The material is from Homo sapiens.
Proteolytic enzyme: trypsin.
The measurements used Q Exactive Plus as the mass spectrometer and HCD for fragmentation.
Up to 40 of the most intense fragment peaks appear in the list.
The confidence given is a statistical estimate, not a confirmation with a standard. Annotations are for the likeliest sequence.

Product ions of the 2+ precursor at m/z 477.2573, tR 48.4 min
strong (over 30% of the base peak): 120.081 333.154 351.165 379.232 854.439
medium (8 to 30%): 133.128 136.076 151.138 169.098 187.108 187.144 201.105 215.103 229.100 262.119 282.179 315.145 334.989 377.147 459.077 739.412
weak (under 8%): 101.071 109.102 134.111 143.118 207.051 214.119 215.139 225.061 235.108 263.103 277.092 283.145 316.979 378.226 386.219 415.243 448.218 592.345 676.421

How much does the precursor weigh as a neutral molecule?
Evaluating 2 × (m/z − 1.00728) gives 952.500 Da.

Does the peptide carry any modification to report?
Yes, namely a SILAC label on K8.

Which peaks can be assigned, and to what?
151.138 y1 +K(+4); 282.179 y2 +M; 379.232 y3 +P; 592.345 y5 +NV; 739.412 y6 +F; 854.439 y7 +D; 215.103 b2 +VD; 133.128 y1-H2O; 134.111 y1-NH3; 187.108 a2; 201.105 int PM-CO; 214.119 int NV; 229.100 int PM; 235.108 int DF-CO; 262.119 int FN; 263.103 int DF; 377.147 int DFN; 120.081 imm. F

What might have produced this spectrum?
VDFNVPMK(+4)
Confidence: 99%
Next best: nothing close